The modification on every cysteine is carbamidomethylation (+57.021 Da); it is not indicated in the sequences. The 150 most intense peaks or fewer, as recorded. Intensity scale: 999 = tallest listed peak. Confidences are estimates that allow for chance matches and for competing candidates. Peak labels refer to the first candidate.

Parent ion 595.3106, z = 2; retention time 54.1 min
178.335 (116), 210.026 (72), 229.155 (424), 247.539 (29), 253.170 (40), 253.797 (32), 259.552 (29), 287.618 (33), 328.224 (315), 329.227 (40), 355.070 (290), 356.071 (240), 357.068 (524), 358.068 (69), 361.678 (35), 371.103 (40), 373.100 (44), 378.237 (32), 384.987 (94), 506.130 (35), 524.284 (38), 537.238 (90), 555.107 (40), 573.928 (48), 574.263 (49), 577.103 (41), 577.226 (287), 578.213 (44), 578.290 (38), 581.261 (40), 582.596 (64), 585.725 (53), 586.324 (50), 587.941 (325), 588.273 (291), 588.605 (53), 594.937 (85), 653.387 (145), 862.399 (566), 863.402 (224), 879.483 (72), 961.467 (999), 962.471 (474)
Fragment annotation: 229.155 y2 +PL | 328.224 y3 +V | 653.387 y6 +PDI | 879.483 y8 +PE | 537.238 b4 | 862.399 b7 +PDI | 961.467 b8 +V | 329.227 y3 M+1 | 863.402 b7 M+1 | 962.471 b8 M+1
Proposed peptide: YFPEPDIVPL [favoured, 75%]

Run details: organism=Staphylococcus aureus. Digestion enzyme: trypsin. Fragment spectra were generated by CID and measured on LTQ Orbitrap.